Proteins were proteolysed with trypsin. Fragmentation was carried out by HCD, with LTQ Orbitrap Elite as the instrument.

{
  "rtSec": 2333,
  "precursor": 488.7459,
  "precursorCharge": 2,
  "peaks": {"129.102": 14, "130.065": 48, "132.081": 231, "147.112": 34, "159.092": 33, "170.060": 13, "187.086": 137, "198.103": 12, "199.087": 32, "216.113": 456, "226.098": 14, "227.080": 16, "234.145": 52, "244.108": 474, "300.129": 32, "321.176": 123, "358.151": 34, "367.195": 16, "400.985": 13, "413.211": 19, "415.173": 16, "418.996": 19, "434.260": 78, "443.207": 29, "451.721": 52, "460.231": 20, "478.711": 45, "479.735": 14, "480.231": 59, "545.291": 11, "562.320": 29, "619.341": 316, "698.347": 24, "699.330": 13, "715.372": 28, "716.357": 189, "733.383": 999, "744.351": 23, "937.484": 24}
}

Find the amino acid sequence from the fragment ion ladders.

Precursor m/z 488.7459 at 2+ works out to 975.477 Da neutral mass.

y fragments, read from the C-terminus, starting with one water and one proton (19.018):
y1 147.112: +128.094 = K
y2 234.145: +87.033 = S
y3 321.176: +87.031 = S
y4 434.260: +113.084 = L/I
y5 562.320: +128.060 = Q
y6 619.341: +57.021 = G
y7 733.383: +114.042 = N
Difference between MH+ and the last y ion: 243.10 = a gap that fits D + Q, or E + N, or G + W (order open)

Stepping through the b ions from the N-terminus, beginning from a proton (1.007):
b2 244.108: +243.101 = a gap that fits D + Q, or E + N, or G + W (order open)
b3 358.151: +114.043 = N
b4 415.173: +57.022 = G

That gives <243.101>NGQLSSK; these steps do not settle the rest. L stands for leucine or isoleucine, which have the same mass.

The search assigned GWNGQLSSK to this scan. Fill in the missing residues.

Gap 243.101 -> GW (243.101)
Peptide mass: 975.477 Da (calculated).

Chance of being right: 99%
Fragment annotation:
y1-H2O: 129.102
y1: 147.112
immonium W: 159.092
a2: 216.113
b2-H2O: 226.098
y2: 234.145
b2: 244.108
int NGQ: 300.129
y3: 321.176
b3: 358.151
y7++: 367.195
int NGQL: 413.211
b4: 415.173
y4: 434.260
y8-NH3++: 451.721
y8++: 460.231
precursor-H2O++: 479.735
precursor-NH3++: 480.231
y5-NH3: 545.291
y5: 562.320
y6: 619.341
y7-H2O: 715.372
y7-NH3: 716.357
y7: 733.383